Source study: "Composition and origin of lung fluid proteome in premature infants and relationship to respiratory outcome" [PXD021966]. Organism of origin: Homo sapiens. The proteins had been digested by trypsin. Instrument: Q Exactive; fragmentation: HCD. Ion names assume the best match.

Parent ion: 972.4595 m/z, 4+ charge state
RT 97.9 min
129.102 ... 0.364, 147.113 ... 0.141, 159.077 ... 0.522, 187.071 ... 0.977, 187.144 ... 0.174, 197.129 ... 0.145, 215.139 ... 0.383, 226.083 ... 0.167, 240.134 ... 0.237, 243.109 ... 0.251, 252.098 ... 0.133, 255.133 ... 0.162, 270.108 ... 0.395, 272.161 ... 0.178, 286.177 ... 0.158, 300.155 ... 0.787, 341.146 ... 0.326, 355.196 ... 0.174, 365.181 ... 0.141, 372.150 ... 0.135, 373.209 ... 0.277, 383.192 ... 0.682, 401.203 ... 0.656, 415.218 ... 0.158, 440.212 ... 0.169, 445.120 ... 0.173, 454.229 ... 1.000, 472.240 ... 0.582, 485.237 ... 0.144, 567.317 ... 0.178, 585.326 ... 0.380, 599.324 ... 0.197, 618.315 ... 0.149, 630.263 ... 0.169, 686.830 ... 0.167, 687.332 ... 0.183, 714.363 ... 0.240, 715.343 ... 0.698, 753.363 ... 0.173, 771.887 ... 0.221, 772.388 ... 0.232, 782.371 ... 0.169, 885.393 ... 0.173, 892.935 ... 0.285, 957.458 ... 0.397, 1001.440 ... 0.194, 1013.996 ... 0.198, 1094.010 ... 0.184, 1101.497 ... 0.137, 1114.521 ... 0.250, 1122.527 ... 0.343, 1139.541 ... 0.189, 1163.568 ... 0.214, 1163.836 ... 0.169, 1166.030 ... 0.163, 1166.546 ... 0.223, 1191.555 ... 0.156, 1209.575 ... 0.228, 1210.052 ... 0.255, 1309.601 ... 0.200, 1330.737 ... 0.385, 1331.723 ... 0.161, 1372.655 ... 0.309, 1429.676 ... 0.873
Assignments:
454.229: b5-H2O
187.071: b2
1429.676: y11
300.155: b3
715.343: y11 2+
383.192: b4-H2O
401.203: b4
472.240: b5
159.077: a2
957.458: y15 2+
215.139: int LT
585.326: b6
129.102: y1-H2O
1122.527: y18 2+
892.935: y14 2+
373.209: a4
243.109: int NQ
1114.521: y8
714.363: b7
772.388: y12 2+ 13C
771.887: y12 2+
1013.996: y16 2+
1001.440: y7
1094.010: y17 2+
687.332: int PAFLEE
272.161: a3
567.317: b6-H2O
187.144: int LT-CO
355.196: int EKP
630.263: y4
1166.030: y19 2+
286.177: int ALT
415.218: int TAIE
197.129: int LT-H2O
485.237: int LENQ
147.113: y1
1101.497: y28 3+
372.150: int ENQ
Top candidate: DALTAIEKPTGDEQSSGC(+57.02)LENQLPAFLEELC(+57.02)H(+57.02)EK (low); or DALTAIEKPTGDEQSSGC(+57.02)LENQLPAFLEELC(+57.02)HE(+57.02)K (very low)